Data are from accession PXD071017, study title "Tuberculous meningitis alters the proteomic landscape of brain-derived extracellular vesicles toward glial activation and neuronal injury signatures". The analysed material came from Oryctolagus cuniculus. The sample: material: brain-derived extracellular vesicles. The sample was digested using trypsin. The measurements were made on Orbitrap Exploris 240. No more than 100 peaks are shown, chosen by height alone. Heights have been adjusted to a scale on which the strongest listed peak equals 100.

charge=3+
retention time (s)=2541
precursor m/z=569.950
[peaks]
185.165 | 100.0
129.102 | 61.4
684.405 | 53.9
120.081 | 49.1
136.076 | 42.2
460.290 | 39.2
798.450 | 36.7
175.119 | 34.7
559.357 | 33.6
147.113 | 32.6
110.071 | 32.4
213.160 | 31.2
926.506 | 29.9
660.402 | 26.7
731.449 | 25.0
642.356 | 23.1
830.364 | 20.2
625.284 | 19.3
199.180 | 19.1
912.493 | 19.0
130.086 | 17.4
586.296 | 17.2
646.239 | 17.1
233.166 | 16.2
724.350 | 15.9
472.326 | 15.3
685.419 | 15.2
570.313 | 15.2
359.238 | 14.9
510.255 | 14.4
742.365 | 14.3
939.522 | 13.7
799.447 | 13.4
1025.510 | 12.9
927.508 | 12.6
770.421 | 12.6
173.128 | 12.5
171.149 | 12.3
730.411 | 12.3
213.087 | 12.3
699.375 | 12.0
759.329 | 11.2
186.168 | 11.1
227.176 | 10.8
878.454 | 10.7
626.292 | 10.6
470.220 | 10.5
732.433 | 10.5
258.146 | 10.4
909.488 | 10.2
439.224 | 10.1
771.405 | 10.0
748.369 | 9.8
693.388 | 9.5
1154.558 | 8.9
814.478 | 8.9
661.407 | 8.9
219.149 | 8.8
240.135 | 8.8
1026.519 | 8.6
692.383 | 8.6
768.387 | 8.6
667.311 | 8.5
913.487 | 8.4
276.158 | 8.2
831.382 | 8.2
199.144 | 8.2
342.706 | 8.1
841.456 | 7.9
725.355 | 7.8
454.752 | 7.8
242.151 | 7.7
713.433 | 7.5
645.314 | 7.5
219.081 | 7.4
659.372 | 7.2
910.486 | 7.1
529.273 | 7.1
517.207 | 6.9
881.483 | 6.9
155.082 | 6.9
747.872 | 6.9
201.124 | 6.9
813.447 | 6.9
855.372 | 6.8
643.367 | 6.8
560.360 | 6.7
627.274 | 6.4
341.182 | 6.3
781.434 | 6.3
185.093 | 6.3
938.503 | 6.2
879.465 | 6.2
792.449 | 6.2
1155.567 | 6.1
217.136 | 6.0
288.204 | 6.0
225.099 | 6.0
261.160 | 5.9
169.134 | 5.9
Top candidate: YSHEEIAM[+15.9949]ATVTALR
Conf.: very high
Chemical formula: C73H118N20O25S
Calculated mass: 1706.8298 Da
Bond coverage: 11 of 14
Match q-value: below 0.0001
Protein: Fructose-bisphosphate aldolase A (ALDOA, P00883)
Position in protein: 244-258
Organism: Oryctolagus cuniculus
Fragment assignments: 136.076 = Imm-Y, 460.290 = y4, 175.119 = y1, 559.357 = y5, 110.071 = Imm-H, 660.402 = y6, 731.449 = y7, 830.364 = b7, 646.239 = b5, 359.238 = y3, 759.329 = b6, 814.478 = y8-CH4SO, 661.407 = y6 13C, 713.433 = y7-H2O, 517.207 = b4, 560.360 = y5 13C, 288.204 = y2
Probably co-isolated: AGPGGVGLPEQR/2 at m/z 569.30, with 529.273 = y4, 642.356 = y5, 699.375 = y6, 798.450 = y7, 912.493 = y9